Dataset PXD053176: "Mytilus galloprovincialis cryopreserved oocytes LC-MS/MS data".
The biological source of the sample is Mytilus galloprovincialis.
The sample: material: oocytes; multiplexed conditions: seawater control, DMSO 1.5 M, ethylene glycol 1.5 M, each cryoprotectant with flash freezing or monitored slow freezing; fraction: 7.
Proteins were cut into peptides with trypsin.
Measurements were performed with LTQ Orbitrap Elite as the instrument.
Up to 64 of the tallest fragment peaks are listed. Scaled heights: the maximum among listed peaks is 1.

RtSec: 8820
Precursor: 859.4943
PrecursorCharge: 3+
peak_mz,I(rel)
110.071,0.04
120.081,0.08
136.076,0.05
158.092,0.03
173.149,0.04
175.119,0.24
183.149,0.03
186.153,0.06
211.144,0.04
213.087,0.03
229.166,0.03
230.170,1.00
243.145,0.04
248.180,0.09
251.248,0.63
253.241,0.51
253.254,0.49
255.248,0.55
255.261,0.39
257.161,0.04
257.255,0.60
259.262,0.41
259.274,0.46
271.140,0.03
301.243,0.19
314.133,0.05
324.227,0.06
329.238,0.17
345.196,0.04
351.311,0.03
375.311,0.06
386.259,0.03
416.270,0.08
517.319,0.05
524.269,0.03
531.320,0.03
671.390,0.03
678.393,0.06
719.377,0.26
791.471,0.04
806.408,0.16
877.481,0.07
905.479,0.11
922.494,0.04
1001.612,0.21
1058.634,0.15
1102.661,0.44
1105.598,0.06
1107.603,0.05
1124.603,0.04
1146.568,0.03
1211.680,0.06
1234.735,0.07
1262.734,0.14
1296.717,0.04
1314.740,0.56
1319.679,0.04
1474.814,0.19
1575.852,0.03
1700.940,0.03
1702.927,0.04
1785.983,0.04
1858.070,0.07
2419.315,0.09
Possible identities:
  (+229.16)-VSTSDSVK(+229.16)PDTPLLFSGLVR, 0.99
Chemical formula: C110[13C]8H196N26[15N]2O35; Precursor error: -0.6 ppm; Explained intensity: 45%; Bonds covered: 13 of 19; Order not shown by the fragments: S4-D5, P9-D10, P12-L13, S16-V19
Fragment ions:
175.119 → y1 +R
531.320 → y5
678.393 → y6 +F
791.471 → y7 +L
1001.612 → y9 +PL
1102.661 → y10 +T
1314.740 → y12 +PD
329.238 → b1 +(+229.16)-V
416.270 → b2 +S
517.319 → b3 +T
719.377 → b5 +SD
806.408 → b6 +S
905.479 → b7 +V
1262.734 → b8 +K(+229.16)
1474.814 → b10 +PD
1575.852 → b11 +T
1785.983 → b13 +PL
158.092 → y1-NH3
257.161 → y2-NH3
671.390 → b9-H2O++
301.243 → a1
877.481 → a7
1234.735 → a8
314.133 → internal-PDT
324.227 → internal-PLL
524.269 → internal-PDTPL
120.081 → imm F
230.170 → tag ion